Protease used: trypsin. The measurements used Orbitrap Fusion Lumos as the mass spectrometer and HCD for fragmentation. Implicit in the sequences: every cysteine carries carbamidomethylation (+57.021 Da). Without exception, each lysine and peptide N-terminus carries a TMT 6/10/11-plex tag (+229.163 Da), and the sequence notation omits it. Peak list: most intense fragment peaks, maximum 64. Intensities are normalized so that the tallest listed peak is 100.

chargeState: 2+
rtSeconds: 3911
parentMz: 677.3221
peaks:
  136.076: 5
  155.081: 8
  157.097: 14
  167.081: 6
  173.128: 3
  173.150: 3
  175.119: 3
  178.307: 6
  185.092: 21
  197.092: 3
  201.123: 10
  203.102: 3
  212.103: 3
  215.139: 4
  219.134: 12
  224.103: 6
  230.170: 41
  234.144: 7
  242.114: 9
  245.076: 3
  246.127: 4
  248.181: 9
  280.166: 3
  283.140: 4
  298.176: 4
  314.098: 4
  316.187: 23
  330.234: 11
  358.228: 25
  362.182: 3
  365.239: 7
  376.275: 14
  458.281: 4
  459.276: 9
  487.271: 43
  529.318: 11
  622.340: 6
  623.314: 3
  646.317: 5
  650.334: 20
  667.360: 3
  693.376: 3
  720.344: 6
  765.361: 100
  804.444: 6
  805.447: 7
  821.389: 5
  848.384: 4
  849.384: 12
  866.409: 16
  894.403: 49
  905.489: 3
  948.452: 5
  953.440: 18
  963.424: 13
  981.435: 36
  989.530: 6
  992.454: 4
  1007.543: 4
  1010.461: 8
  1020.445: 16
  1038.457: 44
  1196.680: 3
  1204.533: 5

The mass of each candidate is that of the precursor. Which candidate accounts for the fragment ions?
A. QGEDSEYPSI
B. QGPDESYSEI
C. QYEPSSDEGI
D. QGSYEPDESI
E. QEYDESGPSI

Choose E, QEYDESGPSI. Matched ions (b and y): 4 for A, 1 for B, 2 for C, 2 for D and 9 for E.

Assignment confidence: high
Interpreted peaks: 765.361 (b4); 894.403 (b5); 1038.457 (b7); 487.271 (b2); 230.170 (whole tag); 981.435 (b6); 358.228 (b1); 316.187 (y3); 185.092 (internal-PS); 650.334 (b3); 953.440 (a6); 866.409 (a5); 1020.445 (b7-H2O); 157.097 (internal-PS-CO); 963.424 (b6-H2O); 219.134 (y2); 330.234 (a1); 201.123 (y2-H2O); 459.276 (a2); 242.114 (internal-SGP); 1010.461 (a7); 155.081 (internal-GP); 622.340 (a3); 224.103 (internal-SGP-H2O); 167.081 (internal-PS-H2O); 1204.533 (b9-H2O); 136.076 (immonium Y); 298.176 (y3-H2O); 245.076 (internal-DE)